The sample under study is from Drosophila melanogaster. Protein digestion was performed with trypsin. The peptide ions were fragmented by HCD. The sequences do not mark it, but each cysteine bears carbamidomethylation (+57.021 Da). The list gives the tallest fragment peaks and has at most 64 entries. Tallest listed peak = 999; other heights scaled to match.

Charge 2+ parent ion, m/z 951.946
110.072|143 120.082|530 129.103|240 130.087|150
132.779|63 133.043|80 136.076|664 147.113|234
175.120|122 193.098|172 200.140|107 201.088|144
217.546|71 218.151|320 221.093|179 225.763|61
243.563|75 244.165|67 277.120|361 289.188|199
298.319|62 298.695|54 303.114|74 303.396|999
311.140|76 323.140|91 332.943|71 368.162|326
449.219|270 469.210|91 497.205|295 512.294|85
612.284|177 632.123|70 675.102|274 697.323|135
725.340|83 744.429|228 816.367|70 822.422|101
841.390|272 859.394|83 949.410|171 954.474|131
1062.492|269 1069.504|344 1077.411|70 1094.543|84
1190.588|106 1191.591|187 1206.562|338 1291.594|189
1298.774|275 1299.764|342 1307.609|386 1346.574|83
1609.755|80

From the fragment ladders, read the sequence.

The precursor m/z of 951.946 at charge 2+ translates to a neutral mass of 1901.877 Da.

y series, reading in from the C-terminus, initial value water plus a proton (19.018):
y1 147.113: +128.095 = K
y2 218.151: +71.038 = A
y3 289.188: +71.037 = A
y4 449.219: +160.031 = C(+57.02)
y5 612.284: +163.065 = Y
y7 841.390: +229.106 = possibly Q + T (order not shown)
y8 954.474: +113.084 = L/I
y9 1069.504: +115.030 = D
y10 1206.562: +137.058 = H
y11 1307.609: +101.047 = T
Delta (MH+ - last y): 595.28 = a gap that this step does not resolve

For the b series, read from the N-terminus and start from a proton (1.007):
b2 221.093: +220.086 = possibly G + Y (order not shown)
b3 368.162: +147.069 = F
b4 497.205: +129.043 = E
b6 697.323: +200.118 = possibly L/I + S, or T + V (order not shown)
b8 949.410: +252.087 = possibly D + H (order not shown)
b9 1062.492: +113.082 = L/I
b11 1291.594: +229.102 = possibly Q + T (order not shown)

From b 497.205, y 1307.609 and the neutral mass: 99.08 = V

Reading, N- to C-terminus: [220.086 Da]FEVTHDL[229.102 Da]YCAAK (unresolved stretches are given as masses). Each L may be isoleucine.

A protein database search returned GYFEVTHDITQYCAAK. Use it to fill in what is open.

220.086 = GY (calculated 220.085)
229.102 = TQ (calculated 229.106)
Calculated mass 1901.862 Da; observed 1901.877 Da.

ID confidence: very high
Identified fragments:
136.08 → imm(Y)
120.08 → imm(F)
1307.61 → y11
277.12 → internal-FE
1069.50 → y9
1206.56 → y10
368.16 → b3
218.15 → y2
497.21 → b4
841.39 → y7
449.22 → y4
1062.49 → b9
129.10 → y1-18
147.11 → y1
289.19 → y3
1291.59 → b11
221.09 → b2
612.28 → y5
193.10 → a2
949.41 → b8
130.09 → y1-17
110.07 → imm(H)
697.32 → b6
954.47 → y8
200.14 → y2-18
469.21 → a4
133.04 → imm(C(cam))
311.14 → internal-YF
303.11 → internal-CAA
816.37 → b7-18